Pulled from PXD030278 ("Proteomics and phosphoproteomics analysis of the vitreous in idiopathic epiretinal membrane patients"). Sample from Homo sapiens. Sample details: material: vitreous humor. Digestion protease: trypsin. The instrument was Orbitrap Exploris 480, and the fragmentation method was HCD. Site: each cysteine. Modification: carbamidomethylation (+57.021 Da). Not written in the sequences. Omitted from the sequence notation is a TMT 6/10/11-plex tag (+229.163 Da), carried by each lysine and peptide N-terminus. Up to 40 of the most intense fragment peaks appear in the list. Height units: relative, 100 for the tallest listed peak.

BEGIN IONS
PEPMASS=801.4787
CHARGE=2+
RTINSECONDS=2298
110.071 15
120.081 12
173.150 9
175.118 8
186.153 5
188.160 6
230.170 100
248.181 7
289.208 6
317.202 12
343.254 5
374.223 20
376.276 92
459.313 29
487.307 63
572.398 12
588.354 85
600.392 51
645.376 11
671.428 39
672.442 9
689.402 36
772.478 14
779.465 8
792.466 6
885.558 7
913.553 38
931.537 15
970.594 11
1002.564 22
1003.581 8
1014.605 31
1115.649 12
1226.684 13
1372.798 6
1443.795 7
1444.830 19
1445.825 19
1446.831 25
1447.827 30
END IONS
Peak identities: 230.170 -> cleaved tag; 289.208 -> a1; 317.202 -> b1; 374.223 -> b2; 376.276 -> y1; 459.313 -> a3; 487.307 -> b3; 572.398 -> a4; 588.354 -> y3; 600.392 -> b4; 671.428 -> b5; 689.402 -> y4; 792.466 -> parent-H2O^2; 885.558 -> a7; 913.553 -> b7; 931.537 -> y6; 1002.564 -> y7; 1014.605 -> b8; 1115.649 -> y8; 1226.684 -> b10
Assignment: SGLLAEITPDK
Estimated probability: 0.99
Modified residues: only the fixed ones
Calculated monoisotopic mass: 1600.9442 Da
Explained intensity: 75%
Bonds covered: 8 of 10
Source protein: Maltose/maltodextrin-binding periplasmic protein (malE, P0AEX9)
Species: Escherichia coli
Peptide ends: one end was not made by the enzyme
Residues whose order the peaks leave open: E6-I7, P9-D10